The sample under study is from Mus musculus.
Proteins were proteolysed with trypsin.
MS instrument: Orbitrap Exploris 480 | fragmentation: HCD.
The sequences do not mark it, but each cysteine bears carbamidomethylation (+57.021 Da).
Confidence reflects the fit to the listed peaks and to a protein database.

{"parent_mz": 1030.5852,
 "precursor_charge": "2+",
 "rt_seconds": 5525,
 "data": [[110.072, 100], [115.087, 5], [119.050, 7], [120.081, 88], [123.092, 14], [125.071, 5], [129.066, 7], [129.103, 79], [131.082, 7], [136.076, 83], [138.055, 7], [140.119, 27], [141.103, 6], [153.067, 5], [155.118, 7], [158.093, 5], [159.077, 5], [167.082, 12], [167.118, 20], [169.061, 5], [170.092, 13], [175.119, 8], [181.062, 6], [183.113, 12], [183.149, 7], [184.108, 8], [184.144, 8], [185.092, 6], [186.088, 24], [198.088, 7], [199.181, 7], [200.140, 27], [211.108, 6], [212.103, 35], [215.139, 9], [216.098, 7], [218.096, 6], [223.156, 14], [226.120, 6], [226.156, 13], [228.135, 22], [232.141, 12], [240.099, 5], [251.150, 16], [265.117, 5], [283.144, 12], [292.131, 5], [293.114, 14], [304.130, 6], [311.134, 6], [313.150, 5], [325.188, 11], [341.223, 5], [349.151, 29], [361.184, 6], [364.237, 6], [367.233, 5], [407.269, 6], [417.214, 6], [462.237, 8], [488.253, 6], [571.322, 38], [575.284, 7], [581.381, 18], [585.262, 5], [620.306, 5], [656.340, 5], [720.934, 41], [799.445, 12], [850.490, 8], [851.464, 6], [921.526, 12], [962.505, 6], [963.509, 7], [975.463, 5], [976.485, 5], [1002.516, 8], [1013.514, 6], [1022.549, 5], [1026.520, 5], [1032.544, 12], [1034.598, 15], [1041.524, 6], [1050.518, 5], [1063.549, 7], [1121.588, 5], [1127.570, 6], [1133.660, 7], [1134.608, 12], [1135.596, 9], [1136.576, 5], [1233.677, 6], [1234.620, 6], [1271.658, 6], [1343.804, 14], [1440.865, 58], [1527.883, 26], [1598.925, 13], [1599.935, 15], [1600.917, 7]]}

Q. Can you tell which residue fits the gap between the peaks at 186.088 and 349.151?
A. A residue mass of 163.063, that of tyrosine (Y), matches the observed gap of 163.063.

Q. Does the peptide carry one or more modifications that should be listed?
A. None to report.

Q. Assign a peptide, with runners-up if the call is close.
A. ANYLASPPLVIAYAIAGTVR [0.99]

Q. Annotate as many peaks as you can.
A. 175.119 is y1, 850.490 is y8, 921.526 is y9, 1034.598 is y10, 1133.660 is y11, 1343.804 is y13, 1440.865 is y14, 720.934 is y14^2, 1527.883 is y15, 1598.925 is y16, 186.088 is b2, 349.151 is b3, 462.237 is b4, 620.306 is b6, 169.061 is b2-NH3, 158.093 is a2, 407.269 is int. PPLV, 136.076 is Y immonium, 1599.935 is y16+i

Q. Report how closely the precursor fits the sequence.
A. Referenced to the computed m/z of 1030.5806, the error is +4.5 ppm.

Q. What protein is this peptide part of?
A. Cytoplasmic aconitate hydratase (Aco1, P28271), residues 548 to 567.

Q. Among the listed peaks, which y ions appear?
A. y1, y8, y9, y10, y11, y13, y14, y15 and y16.